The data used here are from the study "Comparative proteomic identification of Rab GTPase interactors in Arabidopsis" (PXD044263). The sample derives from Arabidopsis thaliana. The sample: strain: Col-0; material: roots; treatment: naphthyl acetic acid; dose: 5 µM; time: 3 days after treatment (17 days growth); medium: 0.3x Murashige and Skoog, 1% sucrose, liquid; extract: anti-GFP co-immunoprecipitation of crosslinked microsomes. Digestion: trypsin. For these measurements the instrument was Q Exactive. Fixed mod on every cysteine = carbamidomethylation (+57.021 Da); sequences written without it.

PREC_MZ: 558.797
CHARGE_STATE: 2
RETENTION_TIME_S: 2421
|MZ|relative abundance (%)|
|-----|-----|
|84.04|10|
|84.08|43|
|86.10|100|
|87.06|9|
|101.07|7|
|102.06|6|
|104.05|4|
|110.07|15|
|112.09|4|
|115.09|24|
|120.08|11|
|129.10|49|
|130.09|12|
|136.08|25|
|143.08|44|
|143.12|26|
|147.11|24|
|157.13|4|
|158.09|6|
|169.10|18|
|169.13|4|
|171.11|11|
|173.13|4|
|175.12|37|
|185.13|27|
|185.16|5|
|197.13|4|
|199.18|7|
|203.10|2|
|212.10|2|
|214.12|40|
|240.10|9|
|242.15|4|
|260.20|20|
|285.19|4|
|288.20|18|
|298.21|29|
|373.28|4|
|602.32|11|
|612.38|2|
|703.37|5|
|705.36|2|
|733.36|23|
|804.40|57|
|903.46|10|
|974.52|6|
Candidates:
  AAAVAMNAEIR [0.99]
PTMs: none; Calculated monoisotopic mass: 1115.5757 Da; Matched intensity: 57%; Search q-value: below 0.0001; Species: Arabidopsis thaliana; Measured neutral mass: 1115.579 Da
Peak labels: y1 (175.12), y2 (288.20), y5 (602.32), y6 (733.36), y7 (804.40), y8 (903.46), y9 (974.52), b2 (143.08), b3 (214.12), y1-NH3 (158.09), a2 (115.09), internal AV-CO (143.12), internal AV (171.11), internal AAV (242.15), immonium E-H2O (84.04), immonium L/I (86.10), immonium N (87.06), immonium E (102.06), immonium M (104.05), immonium R-NH3 (112.09)